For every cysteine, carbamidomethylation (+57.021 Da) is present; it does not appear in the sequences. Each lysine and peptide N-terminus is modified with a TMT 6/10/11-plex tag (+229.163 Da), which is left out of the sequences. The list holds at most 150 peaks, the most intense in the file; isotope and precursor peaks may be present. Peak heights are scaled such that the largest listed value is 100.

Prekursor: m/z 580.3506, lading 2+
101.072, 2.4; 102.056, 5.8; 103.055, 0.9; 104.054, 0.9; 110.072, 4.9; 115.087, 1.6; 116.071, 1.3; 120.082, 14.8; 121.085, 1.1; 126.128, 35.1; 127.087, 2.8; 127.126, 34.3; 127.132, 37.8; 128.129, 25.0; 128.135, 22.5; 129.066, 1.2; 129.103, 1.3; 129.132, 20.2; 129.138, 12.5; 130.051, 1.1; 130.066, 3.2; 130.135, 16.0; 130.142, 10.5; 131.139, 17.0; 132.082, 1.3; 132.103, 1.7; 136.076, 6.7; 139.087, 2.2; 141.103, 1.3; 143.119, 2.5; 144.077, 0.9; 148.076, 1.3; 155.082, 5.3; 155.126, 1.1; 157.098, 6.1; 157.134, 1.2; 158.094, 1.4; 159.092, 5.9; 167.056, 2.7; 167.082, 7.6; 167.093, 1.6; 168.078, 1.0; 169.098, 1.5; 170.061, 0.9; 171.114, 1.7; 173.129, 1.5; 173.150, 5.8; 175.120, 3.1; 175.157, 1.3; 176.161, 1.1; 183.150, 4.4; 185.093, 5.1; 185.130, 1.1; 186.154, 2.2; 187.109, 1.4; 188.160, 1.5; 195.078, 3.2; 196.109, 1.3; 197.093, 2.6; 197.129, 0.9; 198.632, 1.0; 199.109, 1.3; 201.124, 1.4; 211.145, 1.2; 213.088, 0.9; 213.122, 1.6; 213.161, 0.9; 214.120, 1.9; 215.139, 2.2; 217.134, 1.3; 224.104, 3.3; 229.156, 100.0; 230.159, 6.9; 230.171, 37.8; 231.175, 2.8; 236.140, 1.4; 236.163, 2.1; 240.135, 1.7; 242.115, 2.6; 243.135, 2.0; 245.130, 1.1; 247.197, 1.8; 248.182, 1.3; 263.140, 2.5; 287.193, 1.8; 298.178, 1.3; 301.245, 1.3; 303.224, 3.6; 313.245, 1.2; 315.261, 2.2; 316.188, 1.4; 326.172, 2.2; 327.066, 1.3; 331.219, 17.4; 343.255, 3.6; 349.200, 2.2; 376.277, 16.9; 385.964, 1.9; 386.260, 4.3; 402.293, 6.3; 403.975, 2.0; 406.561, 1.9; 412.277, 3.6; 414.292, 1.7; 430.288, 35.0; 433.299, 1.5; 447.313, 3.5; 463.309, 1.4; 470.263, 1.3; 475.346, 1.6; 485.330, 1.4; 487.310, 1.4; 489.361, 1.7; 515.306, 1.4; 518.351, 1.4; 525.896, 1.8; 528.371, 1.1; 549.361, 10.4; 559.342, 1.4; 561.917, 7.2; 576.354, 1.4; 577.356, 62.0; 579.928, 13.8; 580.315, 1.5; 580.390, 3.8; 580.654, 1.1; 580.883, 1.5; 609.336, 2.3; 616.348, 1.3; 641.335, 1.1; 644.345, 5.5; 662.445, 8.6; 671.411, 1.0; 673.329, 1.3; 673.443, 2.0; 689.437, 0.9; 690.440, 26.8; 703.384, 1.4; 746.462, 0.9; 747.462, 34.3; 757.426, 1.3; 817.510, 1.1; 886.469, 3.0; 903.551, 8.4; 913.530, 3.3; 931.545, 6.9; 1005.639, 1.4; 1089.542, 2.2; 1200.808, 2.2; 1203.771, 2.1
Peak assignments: 229.156 = y2; 577.356 = b3; 127.132 = tag reporter; 230.171 = cleaved tag; 126.128 = tag reporter; 430.288 = b2; 747.462 = b5; 127.126 = tag reporter; 690.440 = b4; 128.129 = tag reporter; 128.135 = tag reporter; 129.132 = tag reporter; 331.219 = b1; 131.139 = tag reporter; 130.135 = tag reporter; 120.082 = immonium F; 129.138 = tag reporter; 130.142 = tag reporter; 549.361 = a3; 662.445 = a4; 903.551 = a7; 167.082 = internal PS-18; 230.159 = y2 M+1; 931.545 = b7; 402.293 = a2; 157.098 = internal PS-28; 155.082 = internal GP; 185.093 = internal PS; 412.277 = b2-18; 303.224 = a1; 224.104 = internal GPS-18; 913.530 = b7-18; 127.087 = internal GP-28; 231.175 = cleaved tag M+1; 242.115 = internal GPS; 143.119 = internal IG-28; 132.103 = y1; 171.114 = internal IG; 559.342 = b3-18; 316.188 = y3; 298.178 = y3-18; 470.263 = y5; 211.145 = y2-18; 121.085 = immonium F M+1
Likeliest peptide: TVFIGPSPL [99%]
PTMs: only the fixed ones
Precursor mass error: +1.3 ppm
Bonds covered: 8 of 8
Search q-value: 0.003
From protein: Probable extra-cytoplasmic solute receptor (H16_A1883, Q0KAI7)
Location: 80-88
Residues whose order the peaks leave open: none

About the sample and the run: Origin (species): Cupriavidus necator H16. Conditions of this sample: strain: H16; material: cells. Proteins were digested with trypsin. Instrument: Q Exactive. Fragment m/z values are singly charged equivalents where a charge could be assigned, and as recorded otherwise.